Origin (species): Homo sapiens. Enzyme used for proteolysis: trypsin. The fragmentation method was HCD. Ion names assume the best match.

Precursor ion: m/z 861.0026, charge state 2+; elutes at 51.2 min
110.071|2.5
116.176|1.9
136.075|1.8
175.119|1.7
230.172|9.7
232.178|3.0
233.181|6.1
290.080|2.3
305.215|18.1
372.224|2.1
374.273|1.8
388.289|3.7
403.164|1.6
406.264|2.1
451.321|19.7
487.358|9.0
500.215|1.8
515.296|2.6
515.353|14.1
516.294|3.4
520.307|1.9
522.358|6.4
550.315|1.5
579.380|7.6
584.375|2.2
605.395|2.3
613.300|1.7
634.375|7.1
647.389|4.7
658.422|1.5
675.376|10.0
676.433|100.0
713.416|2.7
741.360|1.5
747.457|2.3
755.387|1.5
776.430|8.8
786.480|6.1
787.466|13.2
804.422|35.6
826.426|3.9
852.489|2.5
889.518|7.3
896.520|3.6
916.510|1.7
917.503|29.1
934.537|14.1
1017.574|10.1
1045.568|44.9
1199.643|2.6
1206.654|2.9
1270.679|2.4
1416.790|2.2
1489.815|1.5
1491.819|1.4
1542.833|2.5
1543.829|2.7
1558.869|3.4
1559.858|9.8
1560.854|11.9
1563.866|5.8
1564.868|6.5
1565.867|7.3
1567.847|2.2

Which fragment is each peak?
451.321 y1 | 522.358 y2 | 579.380 y3 | 676.433 y4 | 1206.654 y8 | 515.353 b2 | 675.376 b3 | 804.422 b4 | 917.503 b5 | 1045.568 b6 | 1199.643 b8 | 1270.679 b9 | 658.422 y4-H2O | 787.466 y5-NH3 | 515.296 y7-NH3^2 | 374.273 a1 | 487.358 a2 | 647.389 a3 | 776.430 a4 | 889.518 a5 | 1017.574 a6 | 852.489 prec-NH3^2 | 290.080 int(C[+57.0215]E) | 403.164 int(LC[+57.0215]E) | 305.215 intact tag

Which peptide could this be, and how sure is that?
[+304.2071]-PLC[+57.0215]ELQPGAK[+304.2071] 99%

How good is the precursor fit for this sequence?
The deviation from the calculated m/z of 860.9992 is +3.9 ppm.

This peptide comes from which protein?
Bifunctional glutamate/proline--tRNA ligase (EPRS1, P07814), residues 1485 to 1494.

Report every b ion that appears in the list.
b2, b3, b4, b5, b6, b8 and b9.